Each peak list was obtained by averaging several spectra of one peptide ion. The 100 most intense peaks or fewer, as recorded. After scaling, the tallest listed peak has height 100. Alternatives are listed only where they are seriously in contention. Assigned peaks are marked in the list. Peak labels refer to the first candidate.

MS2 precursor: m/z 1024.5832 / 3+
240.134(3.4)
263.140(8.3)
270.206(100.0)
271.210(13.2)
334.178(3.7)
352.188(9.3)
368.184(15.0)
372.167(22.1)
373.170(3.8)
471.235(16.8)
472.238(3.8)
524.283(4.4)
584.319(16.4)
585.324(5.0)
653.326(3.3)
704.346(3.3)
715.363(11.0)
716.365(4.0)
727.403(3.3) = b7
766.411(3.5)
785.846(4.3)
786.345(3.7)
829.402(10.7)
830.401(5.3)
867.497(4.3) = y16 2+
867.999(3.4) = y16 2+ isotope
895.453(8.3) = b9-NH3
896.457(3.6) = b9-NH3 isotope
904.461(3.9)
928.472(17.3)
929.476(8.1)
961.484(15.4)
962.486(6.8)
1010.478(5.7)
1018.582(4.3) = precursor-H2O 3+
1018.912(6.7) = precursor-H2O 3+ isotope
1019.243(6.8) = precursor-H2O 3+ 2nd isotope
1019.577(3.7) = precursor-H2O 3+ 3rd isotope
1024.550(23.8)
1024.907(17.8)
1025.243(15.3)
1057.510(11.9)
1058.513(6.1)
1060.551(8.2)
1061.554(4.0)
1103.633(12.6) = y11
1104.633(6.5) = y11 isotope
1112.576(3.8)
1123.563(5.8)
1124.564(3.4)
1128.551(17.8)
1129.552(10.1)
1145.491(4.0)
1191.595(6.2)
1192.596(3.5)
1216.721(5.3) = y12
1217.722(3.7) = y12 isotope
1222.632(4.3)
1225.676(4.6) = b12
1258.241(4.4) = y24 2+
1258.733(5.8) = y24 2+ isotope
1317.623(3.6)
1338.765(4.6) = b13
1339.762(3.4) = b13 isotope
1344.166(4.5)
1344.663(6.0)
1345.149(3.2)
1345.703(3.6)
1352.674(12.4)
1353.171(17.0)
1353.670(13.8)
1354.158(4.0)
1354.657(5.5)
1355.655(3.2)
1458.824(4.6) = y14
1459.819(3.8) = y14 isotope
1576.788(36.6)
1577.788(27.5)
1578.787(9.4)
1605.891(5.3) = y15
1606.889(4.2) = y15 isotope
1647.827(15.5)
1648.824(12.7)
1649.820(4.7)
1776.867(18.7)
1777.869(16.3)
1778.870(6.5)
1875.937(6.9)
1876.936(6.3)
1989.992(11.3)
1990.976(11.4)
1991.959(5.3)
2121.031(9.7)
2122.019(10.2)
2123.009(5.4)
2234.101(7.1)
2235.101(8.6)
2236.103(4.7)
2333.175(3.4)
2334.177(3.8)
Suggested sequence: EGIEKGIANSILIKFNQIGSLTETLAAIK
Confidence: near certain, 99%
Modified residues: none
Monoisotopic mass: 3070.7278 Da
Explained intensity: 12%
Protein match: Enolase (eno, P0A6P9)
Location: 329-357
Species: Escherichia coli
Order taken from the database: E1-K5, G6-I7, A8-L12, N16-Q17, G19-K29

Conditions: Sample from Escherichia coli. MS2 fragmentation method: HCD.